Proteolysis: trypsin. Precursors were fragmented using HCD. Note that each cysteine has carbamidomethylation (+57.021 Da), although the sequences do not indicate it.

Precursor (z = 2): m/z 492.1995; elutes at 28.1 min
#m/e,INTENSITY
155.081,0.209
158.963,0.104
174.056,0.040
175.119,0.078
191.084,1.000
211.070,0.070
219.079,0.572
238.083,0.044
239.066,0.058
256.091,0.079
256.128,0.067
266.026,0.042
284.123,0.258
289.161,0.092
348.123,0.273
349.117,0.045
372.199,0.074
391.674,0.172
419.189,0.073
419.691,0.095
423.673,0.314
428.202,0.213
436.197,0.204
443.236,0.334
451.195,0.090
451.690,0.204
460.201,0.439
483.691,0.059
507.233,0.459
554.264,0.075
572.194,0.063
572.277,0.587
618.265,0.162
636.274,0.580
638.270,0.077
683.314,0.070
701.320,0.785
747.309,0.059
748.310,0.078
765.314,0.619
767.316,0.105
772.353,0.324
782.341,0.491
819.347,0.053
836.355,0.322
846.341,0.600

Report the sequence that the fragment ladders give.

The precursor ion (m/z 492.1995, charge 2+) has a neutral mass of 982.384 Da.

For the y series, read from the C-terminus and start from water plus a proton (19.018):
y1 175.119: +156.101 = R
y2 289.161: +114.042 = N
y3 436.197: +147.036 = M(+15.99)
y4 507.233: +71.036 = A
y5 636.274: +129.041 = E
y6 765.314: +129.040 = E
y7 836.355: +71.041 = A
Remainder from the last y ion to MH+: 147.04 = M(+15.99)

Start at 1.007 (a proton) and follow the b series from the N-terminus:
b2 219.079: +218.072 = a mass that would fit A + M(+15.99), or M + S
b3 348.123: +129.044 = E

Record: peptide M[Oxidation]AEEAM[Oxidation]NR, matched; mass 982.385 Da, calculated.

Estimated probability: 0.99
Peak labels: b2-CH4SO = 155.081, y1 = 175.119, a2 = 191.084, b2 = 219.079, b3-CH4SO = 284.123, y2 = 289.161, b3 = 348.123, y3-CH4SO = 372.199, y3 = 436.197, y4-CH4SO = 443.236, parent-CH4SO^2+ = 460.201, parent-NH3^2+ = 483.691, y4 = 507.233, y5-CH4SO = 572.277, y5-H2O = 618.265, y5 = 636.274, y6-CH4SO = 701.320, y6-H2O = 747.309, y6 = 765.314, y7-CH4SO = 772.353, y7 = 836.355